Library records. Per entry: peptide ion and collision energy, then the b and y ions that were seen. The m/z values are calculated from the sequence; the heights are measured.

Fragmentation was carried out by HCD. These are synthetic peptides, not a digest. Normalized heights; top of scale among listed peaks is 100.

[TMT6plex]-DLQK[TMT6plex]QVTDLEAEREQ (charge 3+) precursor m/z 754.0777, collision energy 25
<peaks>
(693.9033 100.0%) [b8²⁺]
(585.8660 49.0%) [b6²⁺]
(874.4265 41.0%) [y7]
(814.9666 36.0%) [b10²⁺]
(750.4453 19.0%) [b9²⁺]
(915.0065 16.0%) [b12²⁺]
(632.2998 14.0%) [y5]
(345.1971 13.0%) [b1]
(432.2201 13.0%) [y3]
(536.3318 13.0%) [b5²⁺]
(472.3025 12.0%) [b4²⁺]
(636.3898 11.0%) [b7²⁺]
(1090.5011 10.0%) [y9]
(901.9760 8.0%) [y13²⁺]
(958.5179 8.0%) [y14²⁺]
(458.2812 7.0%) [b2]
(850.4852 7.0%) [b11²⁺]
(837.9467 6.0%) [y12²⁺]
(989.4534 6.0%) [y8]
</peaks>

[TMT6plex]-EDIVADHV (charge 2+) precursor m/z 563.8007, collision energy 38
<peaks>
(872.4563 100.0%) [b6]
(255.1452 36.0%) [y2]
(587.3238 31.0%) [b3]
(474.2397 29.0%) [b2]
(686.3922 28.0%) [b4]
(505.2612 21.0%) [b7²⁺]
(757.4293 17.0%) [b5]
(370.1721 9.0%) [y3]
(359.2128 6.0%) [b1]
(441.2092 6.0%) [y4]
(540.2776 2.0%) [y5]
</peaks>

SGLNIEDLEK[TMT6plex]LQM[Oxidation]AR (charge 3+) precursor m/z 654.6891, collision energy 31
<peaks>
(739.3978 100.0%) [y10²⁺]
(852.9612 45.0%) [y12²⁺]
(795.9398 41.0%) [y11²⁺]
(674.8765 36.0%) [y9²⁺]
(617.3630 19.0%) [y8²⁺]
(372.1878 17.0%) [b4]
(258.1448 14.0%) [b3]
(560.8209 13.0%) [y7²⁺]
(175.1190 12.0%) [y1]
(634.3341 10.0%) [y5]
(496.2997 9.0%) [y6²⁺]
(485.2718 8.0%) [b5]
(521.2501 5.0%) [y4]
(858.9556 4.0%) [b13²⁺]
(909.5032 4.0%) [y13²⁺]
(145.0608 3.0%) [b2]
(393.1915 3.0%) [y3]
(664.8666 3.0%) [b10²⁺]
(246.1561 2.0%) [y2]
(721.4086 2.0%) [b11²⁺]
(614.3144 1.0%) [b6]
</peaks>

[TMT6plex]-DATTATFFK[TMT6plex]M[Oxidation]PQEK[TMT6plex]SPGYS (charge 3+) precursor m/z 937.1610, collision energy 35
<peaks>
(345.1971 100.0%) [b1]
(721.4082 96.0%) [b9²⁺]
(517.2819 49.0%) [b3]
(416.2343 48.0%) [b2]
(790.4144 48.0%) [b6]
(1221.6312 48.0%) [y9]
(689.3668 45.0%) [b5]
(618.3297 36.0%) [b4]
(423.1874 33.0%) [y4]
(867.4774 29.0%) [y6]
(1084.5513 26.0%) [b8]
(794.9259 15.0%) [b10²⁺]
(996.5200 15.0%) [y7]
(510.2195 10.0%) [y5]
(269.1132 9.0%) [y2]
(863.4659 9.0%) [y11²⁺]
(1441.8091 8.0%) [b9]
(972.0029 5.0%) [b13²⁺]
(1242.6742 5.0%) [b16²⁺]
(611.3193 4.0%) [y9²⁺]
(1124.5785 4.0%) [y8]
</peaks>

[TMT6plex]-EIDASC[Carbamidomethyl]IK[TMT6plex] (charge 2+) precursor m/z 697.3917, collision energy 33
<peaks>
(587.3238 100.0%) [b3]
(807.4596 84.0%) [y5]
(376.2757 52.0%) [y1]
(359.2128 47.0%) [b1]
(1035.5706 43.0%) [y7]
(922.4865 33.0%) [y6]
(472.2969 25.0%) [b2]
(736.4225 24.0%) [y4]
(905.4236 24.0%) [b6]
(1018.5077 24.0%) [b7]
(745.3929 19.0%) [b5]
(658.3609 17.0%) [b4]
(489.3598 15.0%) [y2]
(649.3904 13.0%) [y3]
</peaks>

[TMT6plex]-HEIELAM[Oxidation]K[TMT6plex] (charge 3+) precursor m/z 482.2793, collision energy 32
<peaks>
(738.3984 100.0%) [b4]
(369.7028 98.0%) [b4²⁺]
(496.2717 70.0%) [b2]
(523.3112 57.0%) [y2]
(376.2757 55.0%) [y1]
(594.3483 50.0%) [y3]
(426.2448 39.0%) [b5²⁺]
(609.3558 34.0%) [b3]
(305.1815 28.0%) [b3²⁺]
(248.6395 22.0%) [b2²⁺]
(297.6778 20.0%) [y3²⁺]
(367.2291 20.0%) [b1]
(262.1592 14.0%) [y2²⁺]
(851.4824 14.0%) [b5]
(707.4323 12.0%) [y4]
(922.5195 6.0%) [b6]
(354.2198 5.0%) [y4²⁺]
(836.4749 4.0%) [y5]
(461.7634 3.0%) [b6²⁺]
(184.1182 1.0%) [b1²⁺]
</peaks>

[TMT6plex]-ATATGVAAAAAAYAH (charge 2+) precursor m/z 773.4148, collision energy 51
<peaks>
(631.3613 100.0%) [b5]
(156.0768 96.0%) [y1]
(730.4297 50.0%) [b6]
(801.4668 30.0%) [b7]
(402.2550 24.0%) [b2]
(301.2073 20.0%) [b1]
(473.2921 19.0%) [b3]
(227.1139 18.0%) [y2]
(574.3398 18.0%) [b4]
(872.5039 11.0%) [b8]
(943.5410 4.0%) [b9]
(390.1772 1.0%) [y3]
(1014.5781 1.0%) [b10]
</peaks>